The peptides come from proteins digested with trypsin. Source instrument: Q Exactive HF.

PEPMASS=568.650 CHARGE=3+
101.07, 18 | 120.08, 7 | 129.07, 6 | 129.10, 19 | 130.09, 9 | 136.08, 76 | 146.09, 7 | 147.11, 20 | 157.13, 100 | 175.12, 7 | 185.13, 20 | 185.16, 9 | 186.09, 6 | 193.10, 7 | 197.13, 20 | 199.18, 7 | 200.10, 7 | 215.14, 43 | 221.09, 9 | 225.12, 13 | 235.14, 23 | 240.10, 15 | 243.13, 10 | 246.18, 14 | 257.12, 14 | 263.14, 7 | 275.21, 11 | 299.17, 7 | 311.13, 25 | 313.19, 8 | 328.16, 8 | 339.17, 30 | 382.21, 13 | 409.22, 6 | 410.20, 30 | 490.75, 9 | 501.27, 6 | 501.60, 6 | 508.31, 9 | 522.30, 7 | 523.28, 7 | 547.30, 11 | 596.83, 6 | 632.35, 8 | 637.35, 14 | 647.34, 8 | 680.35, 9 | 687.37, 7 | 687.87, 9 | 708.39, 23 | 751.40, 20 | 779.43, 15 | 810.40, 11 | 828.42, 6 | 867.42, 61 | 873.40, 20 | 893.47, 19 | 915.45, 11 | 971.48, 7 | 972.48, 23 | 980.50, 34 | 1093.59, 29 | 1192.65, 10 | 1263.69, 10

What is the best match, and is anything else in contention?
AIQQAVLLGYNEEKK
Assignment confidence: 99%
Lower-ranked matches: none close

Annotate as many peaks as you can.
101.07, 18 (imm. Q) | 120.08, 7 (?) | 129.07, 6 (?) | 129.10, 19 (y1-H2O) | 130.09, 9 (y1-NH3) | 136.08, 76 (imm. Y) | 146.09, 7 (?) | 147.11, 20 (y1) | 157.13, 100 (a2) | 175.12, 7 (?) | 185.13, 20 (b2) | 185.16, 9 (?) | 186.09, 6 (?) | 193.10, 7 (GY-CO internal) | 197.13, 20 (?) | 199.18, 7 (?) | 200.10, 7 (QA internal) | 215.14, 43 (?) | 221.09, 9 (GY internal) | 225.12, 13 (?) | 235.14, 23 (?) | 240.10, 15 (?) | 243.13, 10 (?) | 246.18, 14 (?) | 257.12, 14 (QQ internal) | 263.14, 7 (?) | 275.21, 11 (y2) | 299.17, 7 (QAV internal) | 311.13, 25 (?) | 313.19, 8 (b3) | 328.16, 8 (QQA internal) | 339.17, 30 (?) | 382.21, 13 (?) | 409.22, 6 (?) | 410.20, 30 (?) | 490.75, 9 (y8++) | 501.27, 6 (?) | 501.60, 6 (?) | 508.31, 9 (?) | 522.30, 7 (?) | 523.28, 7 (?) | 547.30, 11 (y9++) | 596.83, 6 (y10++) | 632.35, 8 (y11++) | 637.35, 14 (?) | 647.34, 8 (y5) | 680.35, 9 (?) | 687.37, 7 (y12-H2O++) | 687.87, 9 (y12-NH3++) | 708.39, 23 (?) | 751.40, 20 (y13-H2O++) | 779.43, 15 (?) | 810.40, 11 (y6) | 828.42, 6 (?) | 867.42, 61 (y7) | 873.40, 20 (?) | 893.47, 19 (?) | 915.45, 11 (?) | 971.48, 7 (?) | 972.48, 23 (?) | 980.50, 34 (y8) | 1093.59, 29 (y9) | 1192.65, 10 (y10) | 1263.69, 10 (y11)